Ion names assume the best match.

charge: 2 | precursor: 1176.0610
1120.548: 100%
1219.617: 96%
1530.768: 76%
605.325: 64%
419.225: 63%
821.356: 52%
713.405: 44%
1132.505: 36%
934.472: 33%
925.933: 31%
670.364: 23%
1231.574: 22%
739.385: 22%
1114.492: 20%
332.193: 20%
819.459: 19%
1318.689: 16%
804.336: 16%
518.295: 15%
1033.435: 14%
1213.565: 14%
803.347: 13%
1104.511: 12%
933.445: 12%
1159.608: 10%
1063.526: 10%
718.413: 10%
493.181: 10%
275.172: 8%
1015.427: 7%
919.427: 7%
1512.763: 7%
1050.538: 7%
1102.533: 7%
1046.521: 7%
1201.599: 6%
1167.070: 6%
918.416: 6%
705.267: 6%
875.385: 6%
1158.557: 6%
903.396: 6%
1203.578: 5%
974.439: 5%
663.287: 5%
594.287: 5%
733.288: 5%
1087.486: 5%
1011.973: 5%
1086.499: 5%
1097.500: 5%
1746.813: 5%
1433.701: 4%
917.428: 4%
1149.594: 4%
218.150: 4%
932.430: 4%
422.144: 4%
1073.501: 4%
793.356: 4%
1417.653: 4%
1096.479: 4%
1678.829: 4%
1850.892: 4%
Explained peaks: 218.150 = y2, 275.172 = y3, 332.193 = y4, 419.225 = y5, 518.295 = y6, 605.325 = y7, 718.413 = y8, 819.459 = y9, 1063.526 = y11, 1120.548 = y12, 1219.617 = y13, 1318.689 = y14, 1433.701 = y15, 1530.768 = y16, 919.427 = y18²⁺, 1011.973 = y20²⁺, 670.364 = b7, 821.356 = b8, 918.416 = b9, 1033.435 = b10, 1132.505 = b11, 1231.574 = b12, 1417.653 = b14, 1746.813 = b17, 917.428 = b18²⁺, 1102.533 = y12-H2O, 1201.599 = y13-H2O, 1512.763 = y16-H2O, 803.347 = b8-H2O, 804.336 = b8-NH3, 1015.427 = b10-H2O, 1114.492 = b11-H2O, 1213.565 = b12-H2O, 1104.511 = a11, 1203.578 = a12, 422.144 = internal NRC[Trioxidation], 493.181 = internal ANRC[Trioxidation]
ID: GTGLANRC[Trioxidation]PDVVGEDTISVSGGAK [probable, 90%]
Modified residues: trioxidation on C8
Formula: C94H159N29O39S
Precursor mass error: +0.2 ppm
Matched intensity: 76%
Bond coverage: 18 of 23
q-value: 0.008
Protein match: Manganese stabilising protein (PsbO, D8LG03)
Position in protein: 93-116
Protein's organism: Ectocarpus siliculosus
Residues the ladder does not order: G1-L4, A5-N6, A23-K24

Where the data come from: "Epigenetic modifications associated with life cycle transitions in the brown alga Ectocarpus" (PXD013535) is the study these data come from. The sample is from Ectocarpus siliculosus. Sample conditions: strain: Ec32; material: histones from isolated nuclei; extract: acid-extracted histones, SDS-PAGE gel band, protease digest. Digestion protease: trypsin. Fragmentation by HCD; spectra measured on Q Exactive HF-X.